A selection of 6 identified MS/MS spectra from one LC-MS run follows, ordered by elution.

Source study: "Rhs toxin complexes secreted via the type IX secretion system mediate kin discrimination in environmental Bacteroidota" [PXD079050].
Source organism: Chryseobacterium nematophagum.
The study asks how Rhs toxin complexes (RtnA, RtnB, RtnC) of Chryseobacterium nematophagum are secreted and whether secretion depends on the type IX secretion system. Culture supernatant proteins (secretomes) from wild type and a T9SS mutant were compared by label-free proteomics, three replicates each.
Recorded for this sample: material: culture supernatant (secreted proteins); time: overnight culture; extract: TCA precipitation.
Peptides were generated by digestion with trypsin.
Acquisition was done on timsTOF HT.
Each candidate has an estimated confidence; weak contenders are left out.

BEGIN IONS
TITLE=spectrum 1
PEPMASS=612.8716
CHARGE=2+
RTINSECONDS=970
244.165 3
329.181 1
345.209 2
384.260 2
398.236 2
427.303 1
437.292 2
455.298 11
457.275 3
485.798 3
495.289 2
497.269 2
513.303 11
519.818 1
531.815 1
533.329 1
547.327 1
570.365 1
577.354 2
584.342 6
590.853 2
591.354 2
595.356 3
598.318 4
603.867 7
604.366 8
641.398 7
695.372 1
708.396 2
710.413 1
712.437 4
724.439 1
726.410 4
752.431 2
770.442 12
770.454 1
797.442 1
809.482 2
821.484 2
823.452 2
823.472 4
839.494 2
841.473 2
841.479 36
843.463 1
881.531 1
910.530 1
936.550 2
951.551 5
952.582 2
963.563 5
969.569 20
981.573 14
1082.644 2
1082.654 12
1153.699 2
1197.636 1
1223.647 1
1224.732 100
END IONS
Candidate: AALKAEKPATPK
Confidence: almost certain, 99%
Not ruled out: n/a
Calculated monoisotopic mass: 1223.7238 Da
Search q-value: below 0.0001
Measured neutral mass: 1223.729 Da
Annotation:
244.165,y2
329.181,KAE internal
345.209,y3
384.260,b4
398.236,y4-H2O
427.303,a5
437.292,b5-H2O
455.298,b5
457.275,KAEK internal
495.289,y5-H2O
513.303,y5
577.354,y11 2+
584.342,b6
603.867,precursor-H2O 2+
604.366,precursor-H2O 2+ M+1
641.398,y6
712.437,b7
752.431,y7-H2O
770.442,y7
809.482,b8
823.472,y8-H2O
841.479,y8
951.551,y9-H2O
963.563,b10-H2O
969.569,y9
981.573,b10
1082.654,y10
1153.699,y11
1224.732,precursor

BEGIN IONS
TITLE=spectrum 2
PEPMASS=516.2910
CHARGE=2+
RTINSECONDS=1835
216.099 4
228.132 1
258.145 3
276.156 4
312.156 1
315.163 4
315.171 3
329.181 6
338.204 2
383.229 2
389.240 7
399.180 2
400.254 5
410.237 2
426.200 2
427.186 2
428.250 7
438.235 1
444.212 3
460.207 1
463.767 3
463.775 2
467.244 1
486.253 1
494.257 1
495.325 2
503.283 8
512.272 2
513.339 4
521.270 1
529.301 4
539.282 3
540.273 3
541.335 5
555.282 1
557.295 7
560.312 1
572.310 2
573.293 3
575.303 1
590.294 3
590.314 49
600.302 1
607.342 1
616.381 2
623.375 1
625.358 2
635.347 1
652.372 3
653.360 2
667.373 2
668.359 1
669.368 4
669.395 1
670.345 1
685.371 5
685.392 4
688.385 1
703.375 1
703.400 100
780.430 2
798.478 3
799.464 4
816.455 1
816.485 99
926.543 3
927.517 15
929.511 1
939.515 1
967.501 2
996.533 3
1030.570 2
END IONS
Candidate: SQILSNLEK
Confidence: almost certain, 99%
Not ruled out: n/a
Calculated monoisotopic mass: 1030.5659 Da
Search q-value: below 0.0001
Measured neutral mass: 1030.567 Da
Annotation:
216.099,b2
258.145,y2-H2O
276.156,y2
312.156,b3-NH3
329.181,b3
389.240,y3
428.250,ILSN internal
444.212,SNLE internal
463.767,y8-H2O 2+
486.253,y4-NH3
503.283,y4
512.272,b5-NH3
529.301,b5
572.310,y5-H2O
573.293,y5-NH3
590.314,y5
685.392,y6-H2O
703.400,y6
798.478,y7-H2O
799.464,y7-NH3
816.485,y7
927.517,y8-NH3

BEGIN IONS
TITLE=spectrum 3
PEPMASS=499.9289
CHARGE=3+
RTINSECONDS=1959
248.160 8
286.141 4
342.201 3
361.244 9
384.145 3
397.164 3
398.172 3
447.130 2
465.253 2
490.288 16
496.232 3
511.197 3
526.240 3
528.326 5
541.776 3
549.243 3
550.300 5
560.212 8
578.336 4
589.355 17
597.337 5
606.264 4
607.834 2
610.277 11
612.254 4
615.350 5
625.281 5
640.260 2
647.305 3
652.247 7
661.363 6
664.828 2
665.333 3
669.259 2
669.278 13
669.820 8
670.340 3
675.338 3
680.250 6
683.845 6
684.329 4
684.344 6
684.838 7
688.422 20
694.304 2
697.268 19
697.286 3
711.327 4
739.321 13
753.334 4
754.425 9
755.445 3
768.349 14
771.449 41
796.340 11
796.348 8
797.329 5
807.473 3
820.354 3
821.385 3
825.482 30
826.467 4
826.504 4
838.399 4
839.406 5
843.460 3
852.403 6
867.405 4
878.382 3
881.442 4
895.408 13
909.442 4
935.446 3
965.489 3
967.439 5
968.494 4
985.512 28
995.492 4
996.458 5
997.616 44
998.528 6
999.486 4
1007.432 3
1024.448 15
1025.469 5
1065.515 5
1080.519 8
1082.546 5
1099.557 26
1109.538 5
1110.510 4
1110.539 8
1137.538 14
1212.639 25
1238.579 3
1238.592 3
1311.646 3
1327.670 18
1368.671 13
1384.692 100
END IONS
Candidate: IGDINC[Carbamidomethyl]HVVELTK
Confidence: almost certain, 99%
Not ruled out: n/a
Calculated monoisotopic mass: 1496.7657 Da
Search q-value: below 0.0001
Measured neutral mass: 1496.765 Da
Annotation:
248.160,y2
286.141,b3
342.201,VEL internal
361.244,y3
397.164,b7-NH3 2+
490.288,y4
496.232,C[Carbamidomethyl]HVV internal
589.355,y5
683.845,y12-H2O 2+
684.329,y12-NH3 2+
684.344,y12-H2O 2+ M+1
688.422,y6
807.473,y7-H2O
825.482,y7
968.494,y8-NH3
985.512,y8
1099.557,y9
1109.538,a10
1137.538,b10
1212.639,y10
1327.670,y11
1384.692,y12

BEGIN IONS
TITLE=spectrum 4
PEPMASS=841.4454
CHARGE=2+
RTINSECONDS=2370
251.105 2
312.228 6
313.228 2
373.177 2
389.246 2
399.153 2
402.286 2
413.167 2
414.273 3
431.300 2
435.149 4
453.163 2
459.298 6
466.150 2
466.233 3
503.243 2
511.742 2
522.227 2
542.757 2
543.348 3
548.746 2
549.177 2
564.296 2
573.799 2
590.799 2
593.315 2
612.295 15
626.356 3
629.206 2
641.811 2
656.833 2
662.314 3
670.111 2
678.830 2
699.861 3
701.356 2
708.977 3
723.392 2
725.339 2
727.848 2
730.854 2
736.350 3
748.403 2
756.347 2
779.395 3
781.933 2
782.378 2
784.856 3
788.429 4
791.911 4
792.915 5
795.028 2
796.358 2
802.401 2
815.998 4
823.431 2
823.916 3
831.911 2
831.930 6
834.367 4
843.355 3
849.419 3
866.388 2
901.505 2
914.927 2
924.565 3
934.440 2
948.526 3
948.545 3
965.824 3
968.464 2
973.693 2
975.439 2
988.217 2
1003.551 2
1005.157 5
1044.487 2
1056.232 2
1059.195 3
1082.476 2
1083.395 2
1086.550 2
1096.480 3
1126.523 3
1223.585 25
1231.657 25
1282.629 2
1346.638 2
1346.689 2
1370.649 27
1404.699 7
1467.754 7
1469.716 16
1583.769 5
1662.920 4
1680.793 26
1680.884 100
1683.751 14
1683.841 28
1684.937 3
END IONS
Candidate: VIVFPNYNMSDVRK
Confidence: almost certain, 99%
Not ruled out: n/a
Calculated monoisotopic mass: 1680.8658 Da
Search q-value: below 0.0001
Measured neutral mass: 1680.876 Da
Annotation:
312.228,b3
402.286,y3
431.300,a4
459.298,b4
612.295,y10 2+
791.911,y13 2+
849.419,y7
1126.523,y9
1223.585,y10
1370.649,y11
1469.716,y12

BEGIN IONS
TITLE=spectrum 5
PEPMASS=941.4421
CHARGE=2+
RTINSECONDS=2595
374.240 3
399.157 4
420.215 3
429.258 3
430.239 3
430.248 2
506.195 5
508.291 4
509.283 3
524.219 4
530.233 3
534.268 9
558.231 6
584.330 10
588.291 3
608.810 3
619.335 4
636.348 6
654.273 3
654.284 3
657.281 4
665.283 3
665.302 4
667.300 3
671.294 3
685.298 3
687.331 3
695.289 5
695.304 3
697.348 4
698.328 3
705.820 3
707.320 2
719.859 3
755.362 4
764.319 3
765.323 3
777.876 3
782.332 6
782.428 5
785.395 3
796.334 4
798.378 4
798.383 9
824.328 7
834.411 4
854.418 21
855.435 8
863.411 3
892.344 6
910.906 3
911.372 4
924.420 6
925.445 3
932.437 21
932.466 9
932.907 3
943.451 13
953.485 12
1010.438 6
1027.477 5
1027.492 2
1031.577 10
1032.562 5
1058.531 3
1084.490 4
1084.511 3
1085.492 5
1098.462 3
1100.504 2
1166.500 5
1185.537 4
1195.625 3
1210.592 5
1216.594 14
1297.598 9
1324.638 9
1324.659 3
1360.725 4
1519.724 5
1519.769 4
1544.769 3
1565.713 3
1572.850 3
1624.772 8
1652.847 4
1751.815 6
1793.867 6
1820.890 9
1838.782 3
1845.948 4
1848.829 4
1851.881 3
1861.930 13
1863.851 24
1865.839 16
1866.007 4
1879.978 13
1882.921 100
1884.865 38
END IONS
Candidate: AGENWHEFITYC[Carbamidomethyl]LNK
Confidence: highly likely, 90%
Not ruled out: IDVDNNQEVSMQYGIR as its M+1 isotope [less likely, 5%]
Calculated monoisotopic mass: 1880.8516 Da
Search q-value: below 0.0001
Measured neutral mass: 1880.870 Da
Annotation, taking the likeliest candidate:
374.240,y3
530.233,a5
534.268,y4
558.231,b5
667.300,a6
695.289,b6
796.334,a7
798.383,y6
824.328,b7
932.437,precursor-H2O 2+
932.907,precursor-NH3 2+
1058.531,y8
1084.490,b9
1085.492,b9 M+1
1185.537,b10
1324.638,y10
1624.772,y12

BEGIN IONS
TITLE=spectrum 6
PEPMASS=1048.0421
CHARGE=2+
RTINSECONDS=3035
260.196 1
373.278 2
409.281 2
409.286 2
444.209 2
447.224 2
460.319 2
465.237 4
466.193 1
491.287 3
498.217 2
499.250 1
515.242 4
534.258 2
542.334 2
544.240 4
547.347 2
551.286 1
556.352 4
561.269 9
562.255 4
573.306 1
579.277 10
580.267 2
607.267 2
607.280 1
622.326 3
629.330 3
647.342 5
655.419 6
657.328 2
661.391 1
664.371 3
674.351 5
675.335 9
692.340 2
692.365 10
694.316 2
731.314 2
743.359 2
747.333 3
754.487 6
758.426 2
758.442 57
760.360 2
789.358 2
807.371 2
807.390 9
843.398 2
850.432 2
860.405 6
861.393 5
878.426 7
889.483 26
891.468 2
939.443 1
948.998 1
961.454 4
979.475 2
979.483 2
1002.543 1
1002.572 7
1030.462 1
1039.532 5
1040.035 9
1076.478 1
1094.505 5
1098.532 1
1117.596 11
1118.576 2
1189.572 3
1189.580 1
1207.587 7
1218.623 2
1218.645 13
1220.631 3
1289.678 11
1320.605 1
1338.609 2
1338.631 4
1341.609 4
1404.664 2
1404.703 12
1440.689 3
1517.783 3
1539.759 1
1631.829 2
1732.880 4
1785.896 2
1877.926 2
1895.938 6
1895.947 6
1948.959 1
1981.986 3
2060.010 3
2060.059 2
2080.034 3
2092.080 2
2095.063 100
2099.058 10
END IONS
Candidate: LPVVFVVENNQYAMGTSVK
Confidence: highly likely, 90%
Not ruled out: n/a
Calculated monoisotopic mass: 2094.0820 Da
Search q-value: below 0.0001
Measured neutral mass: 2094.070 Da
Annotation:
409.281,b4
491.287,y5
556.352,b5
622.326,y6
655.419,b6
754.487,b7
1039.532,precursor-NH3 2+
1040.035,precursor-NH3 2+ M+1
1098.532,y10
1341.609,y12
1440.689,y13
1539.759,y14
1785.896,y16
1948.959,b18
1981.986,y18
Probable co-eluting peptide: LSYTNLDATDIMPNSSLIK [z=2] - y2 260.196, b4 465.237, y5 547.347, b5 579.277, y6 661.391, b6 692.365, y7 758.442, b7 807.390, b8 878.426, y8 889.483, b9 979.475, y9 1002.572, b10 1094.505, y10 1117.596, b11 1207.587, y11 1218.645, y12 1289.678, b12 1338.631, y13 1404.703, y15 1631.829, y16 1732.880, y17 1895.947